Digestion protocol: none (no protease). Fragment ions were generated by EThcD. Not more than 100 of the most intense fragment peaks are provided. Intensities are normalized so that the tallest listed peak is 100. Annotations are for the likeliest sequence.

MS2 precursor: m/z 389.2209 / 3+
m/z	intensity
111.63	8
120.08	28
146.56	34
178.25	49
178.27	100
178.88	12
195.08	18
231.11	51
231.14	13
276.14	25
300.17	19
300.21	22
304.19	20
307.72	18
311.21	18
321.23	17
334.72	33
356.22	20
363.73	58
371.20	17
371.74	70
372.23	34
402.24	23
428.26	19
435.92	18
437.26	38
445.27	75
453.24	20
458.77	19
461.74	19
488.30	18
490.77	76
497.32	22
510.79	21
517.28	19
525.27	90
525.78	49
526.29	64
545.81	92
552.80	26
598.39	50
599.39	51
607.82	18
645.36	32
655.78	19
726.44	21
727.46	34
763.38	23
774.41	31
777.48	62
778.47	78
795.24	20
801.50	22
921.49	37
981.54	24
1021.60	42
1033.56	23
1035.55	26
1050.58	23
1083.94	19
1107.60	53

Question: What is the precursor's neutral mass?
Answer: Mass (neutral) 1164.641 Da, computed as (m/z − 1.00728) × 3.

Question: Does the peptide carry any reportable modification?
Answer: No, there is none to report.

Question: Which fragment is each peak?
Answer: c7^2+ (490.77); y7^2+ (445.27); y6^2+ (371.74); c8^2+ (526.29); z6^2+ (363.73); z5 (598.39); z8+H (1021.60); z7^2+ (437.26); z6+H (727.46); F immonium (120.08); z8^2+ (510.79); z6 (726.44)

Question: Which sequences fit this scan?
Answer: EFFQRVRAL
Match probability: 0.99

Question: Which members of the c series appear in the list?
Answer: c7 and c8.

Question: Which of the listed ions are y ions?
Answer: y6 and y7.

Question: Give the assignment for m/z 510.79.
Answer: The peak at m/z 510.79 comes from z8^2+, that is, the last 8 residues (FFQRVRAL), charge 2+.

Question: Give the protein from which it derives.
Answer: Microtubule-associated protein 1S (MAP1S, Q66K74), residues 966 to 974.